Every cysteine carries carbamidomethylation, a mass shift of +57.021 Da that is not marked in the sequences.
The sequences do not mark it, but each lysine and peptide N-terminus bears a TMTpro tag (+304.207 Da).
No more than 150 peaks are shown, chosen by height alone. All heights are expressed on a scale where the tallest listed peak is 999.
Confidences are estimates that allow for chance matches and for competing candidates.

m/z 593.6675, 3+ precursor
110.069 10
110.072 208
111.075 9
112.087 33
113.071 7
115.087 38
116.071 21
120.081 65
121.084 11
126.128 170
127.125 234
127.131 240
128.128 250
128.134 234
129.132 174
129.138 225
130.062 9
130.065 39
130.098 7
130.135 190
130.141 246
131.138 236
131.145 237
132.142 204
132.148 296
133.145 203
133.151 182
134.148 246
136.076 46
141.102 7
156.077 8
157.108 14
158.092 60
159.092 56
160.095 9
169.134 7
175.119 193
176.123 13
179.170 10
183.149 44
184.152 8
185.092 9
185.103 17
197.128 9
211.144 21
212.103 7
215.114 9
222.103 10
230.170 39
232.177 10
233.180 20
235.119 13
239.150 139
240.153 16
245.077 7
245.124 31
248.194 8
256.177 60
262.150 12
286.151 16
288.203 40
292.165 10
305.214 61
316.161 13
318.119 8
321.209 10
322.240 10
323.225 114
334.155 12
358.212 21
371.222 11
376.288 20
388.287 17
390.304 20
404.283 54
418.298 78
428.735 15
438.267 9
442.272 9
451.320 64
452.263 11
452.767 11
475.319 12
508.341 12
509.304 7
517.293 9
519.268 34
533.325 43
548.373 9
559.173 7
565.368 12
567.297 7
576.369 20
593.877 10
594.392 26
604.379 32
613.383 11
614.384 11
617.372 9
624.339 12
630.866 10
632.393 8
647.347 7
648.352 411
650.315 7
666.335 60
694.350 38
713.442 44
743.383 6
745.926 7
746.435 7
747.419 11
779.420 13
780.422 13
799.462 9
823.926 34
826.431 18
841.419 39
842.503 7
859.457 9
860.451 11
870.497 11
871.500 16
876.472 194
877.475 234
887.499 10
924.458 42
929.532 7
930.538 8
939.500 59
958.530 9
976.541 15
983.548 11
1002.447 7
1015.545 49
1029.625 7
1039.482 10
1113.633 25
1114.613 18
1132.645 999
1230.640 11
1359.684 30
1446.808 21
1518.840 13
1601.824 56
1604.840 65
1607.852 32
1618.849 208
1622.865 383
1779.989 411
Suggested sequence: VEDVRPIFWASR
Match probability: 99%
Alternatives: none
Molecular formula: C76[13C]7H128N20[15N]2O21; Precursor mass error: +0.4 ppm; Intensity explained: 54%; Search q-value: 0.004; From protein: Methylenetetrahydrofolate reductase (NADPH) (MTHFR, A0A9F2MVB6)
Labelled peaks: imm R-NH3 = 112.087, imm F = 120.081, imm F iso1 = 121.084, reporter ion = 126.128, reporter ion = 127.125, reporter ion = 127.131, reporter ion = 128.128, reporter ion = 128.134, reporter ion = 129.132, reporter ion = 129.138, reporter ion = 130.135, reporter ion = 130.141, reporter ion = 131.138, reporter ion = 131.145, reporter ion = 132.142, reporter ion = 132.148, reporter ion = 133.145, reporter ion = 133.151, reporter ion = 134.148, y1-H2O = 157.108, y1-NH3 = 158.092, imm W = 159.092, imm W iso1 = 160.095, y1 = 175.119, y1 iso1 = 176.123, y2-NH3 = 245.124, y2 = 262.150, intact tag = 305.214, y3-NH3 = 316.161, internal PIF = 358.212, a1 = 376.288, b1 = 404.283, b5^2 = 452.263, b5^2 iso1 = 452.767, y4 = 519.268, b2 = 533.325, b8^2 = 630.866, b3 = 648.352, y5 = 666.335, b4 = 747.419, y6 = 779.420, y6 iso1 = 780.422, y7 = 876.472, b6-NH3 = 983.548, y8-NH3 = 1015.545, y9-H2O = 1113.633, y9-NH3 = 1114.613, b9 = 1446.808

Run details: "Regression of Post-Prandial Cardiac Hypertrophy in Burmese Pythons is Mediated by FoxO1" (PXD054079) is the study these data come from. The sample material stems from Python bivittatus. The sample: material: heart ventricle tissue; mixed: pooled feeding timepoints (TMT multiplex). Digestion enzyme: trypsin. These spectra were measured on Q Exactive HF-X. Multiply charged fragments may be listed at their singly charged m/z, since the data were charge-deconvoluted.